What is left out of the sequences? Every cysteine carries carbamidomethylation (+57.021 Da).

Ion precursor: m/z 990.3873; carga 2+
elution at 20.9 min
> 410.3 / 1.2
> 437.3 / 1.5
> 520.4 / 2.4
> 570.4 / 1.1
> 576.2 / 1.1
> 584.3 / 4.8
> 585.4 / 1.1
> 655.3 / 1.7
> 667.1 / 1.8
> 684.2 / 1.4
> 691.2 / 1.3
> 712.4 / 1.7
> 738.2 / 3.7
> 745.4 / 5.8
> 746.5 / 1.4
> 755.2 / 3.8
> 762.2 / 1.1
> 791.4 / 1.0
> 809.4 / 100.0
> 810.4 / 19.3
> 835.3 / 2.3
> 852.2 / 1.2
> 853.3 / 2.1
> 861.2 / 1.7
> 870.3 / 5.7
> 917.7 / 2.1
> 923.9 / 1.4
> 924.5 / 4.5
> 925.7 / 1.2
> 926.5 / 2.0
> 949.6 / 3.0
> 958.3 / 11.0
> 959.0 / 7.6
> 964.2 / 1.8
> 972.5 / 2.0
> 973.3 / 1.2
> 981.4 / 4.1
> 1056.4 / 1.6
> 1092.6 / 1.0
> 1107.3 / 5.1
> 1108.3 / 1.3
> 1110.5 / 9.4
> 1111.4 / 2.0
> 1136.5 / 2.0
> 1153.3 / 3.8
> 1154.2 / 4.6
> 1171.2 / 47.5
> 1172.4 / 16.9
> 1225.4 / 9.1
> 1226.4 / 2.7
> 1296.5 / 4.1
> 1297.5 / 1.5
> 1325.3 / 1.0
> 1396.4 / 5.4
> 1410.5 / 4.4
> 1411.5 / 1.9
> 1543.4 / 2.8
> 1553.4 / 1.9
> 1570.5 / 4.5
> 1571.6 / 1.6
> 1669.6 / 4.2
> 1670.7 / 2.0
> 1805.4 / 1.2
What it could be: {"YM[+15.9949]VCNADEGDPGAFM[+15.9949]DR": "confident, 99%"}
Modifications: oxidation on M2 and oxidation on M15; Molecular formula: C80H118N22O31S3; Calculated monoisotopic mass: 1978.7495 Da; Matched intensity: 73%; Cleavages seen: 10 of 16
Labelled peaks: 584.3 y4; 585.4 y4 isotope; 738.2 b6-NH3; 755.2 b6; 809.4 y7; 810.4 y7 isotope; 835.3 y15^2+; 853.3 b7-NH3; 870.3 b7; 924.5 y8; 925.7 y8 isotope; 1056.4 b9; 1110.5 y10; 1111.4 y10 isotope; 1153.3 b10-H2O; 1154.2 b10-NH3; 1171.2 b10; 1225.4 y11; 1226.4 y11 isotope; 1296.5 y12; 1297.5 y12 isotope; 1396.4 b13; 1410.5 y13; 1411.5 y13 isotope; 1543.4 b14; 1570.5 y14; 1571.6 y14 isotope; 1669.6 y15; 1670.7 y15 isotope

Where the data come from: The study's record names Acetobacterium wieringae and Anaerotignum neopropionicum DSM 3847. Conditions of this sample: strain: Acetobacterium wieringae strain JM + Anaerotignum neopropionicum DSM 3847; material: cell pellet; treatment: carbon monoxide with 20 mM acetate; medium: basal medium with 1 mM formate, 0.1 g/L yeast extract, 20 mM acetate, CO/N2/CO2 (50:30:20) headspace; time: day 4; extract: SDS lysate, in-gel trypsin digest; fraction: gel slice 1. Proteins were proteolysed with trypsin. MS2 spectra: CID, acquired on LTQ Orbitrap. MS2 resolution: low (0.5 m/z tolerance).